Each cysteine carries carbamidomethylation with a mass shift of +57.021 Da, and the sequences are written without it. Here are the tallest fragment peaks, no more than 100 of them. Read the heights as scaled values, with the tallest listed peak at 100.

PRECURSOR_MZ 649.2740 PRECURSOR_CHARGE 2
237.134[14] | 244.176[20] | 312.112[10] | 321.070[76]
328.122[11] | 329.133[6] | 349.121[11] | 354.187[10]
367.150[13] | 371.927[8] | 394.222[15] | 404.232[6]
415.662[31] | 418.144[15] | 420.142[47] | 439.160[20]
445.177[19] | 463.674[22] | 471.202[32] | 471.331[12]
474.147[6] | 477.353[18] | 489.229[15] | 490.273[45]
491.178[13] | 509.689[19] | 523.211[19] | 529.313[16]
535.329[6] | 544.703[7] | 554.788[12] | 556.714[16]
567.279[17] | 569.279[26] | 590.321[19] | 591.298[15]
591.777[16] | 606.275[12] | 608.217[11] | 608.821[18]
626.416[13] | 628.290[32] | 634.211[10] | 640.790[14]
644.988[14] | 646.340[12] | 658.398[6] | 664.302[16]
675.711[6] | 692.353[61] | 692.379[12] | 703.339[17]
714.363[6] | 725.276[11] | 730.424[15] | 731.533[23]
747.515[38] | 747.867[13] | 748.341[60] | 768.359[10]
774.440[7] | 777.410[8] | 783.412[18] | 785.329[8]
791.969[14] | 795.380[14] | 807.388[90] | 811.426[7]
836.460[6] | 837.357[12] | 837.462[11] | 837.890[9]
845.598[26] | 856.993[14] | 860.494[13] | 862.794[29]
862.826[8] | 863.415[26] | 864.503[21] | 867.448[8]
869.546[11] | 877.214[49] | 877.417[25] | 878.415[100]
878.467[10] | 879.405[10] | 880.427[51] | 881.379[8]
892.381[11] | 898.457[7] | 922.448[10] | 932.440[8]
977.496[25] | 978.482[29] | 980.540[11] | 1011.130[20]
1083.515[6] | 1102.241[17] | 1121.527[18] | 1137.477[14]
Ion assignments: 490.273: y4, 692.353: y6 +AM, 807.388: y7 +D, 878.415: y8 +A, 977.496: y9 +V, 321.070: b2 +CC, 420.142: b3 +V, 491.178: b4 +A
Assignment: CCVADAMSEVR [90%]
Mods: only the fixed ones
Formula: C49H84N16O19S3
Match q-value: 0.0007
Observed mass: 1296.533 Da

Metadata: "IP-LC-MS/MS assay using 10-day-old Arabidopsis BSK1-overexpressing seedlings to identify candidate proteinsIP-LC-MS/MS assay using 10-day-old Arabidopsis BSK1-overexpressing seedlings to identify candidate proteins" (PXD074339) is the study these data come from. Sample organism: Arabidopsis thaliana. The study seeks proteins that interact with the kinase BSK1 in Arabidopsis. Cleavage enzyme: trypsin. Instrument: timsTOF Pro, CID.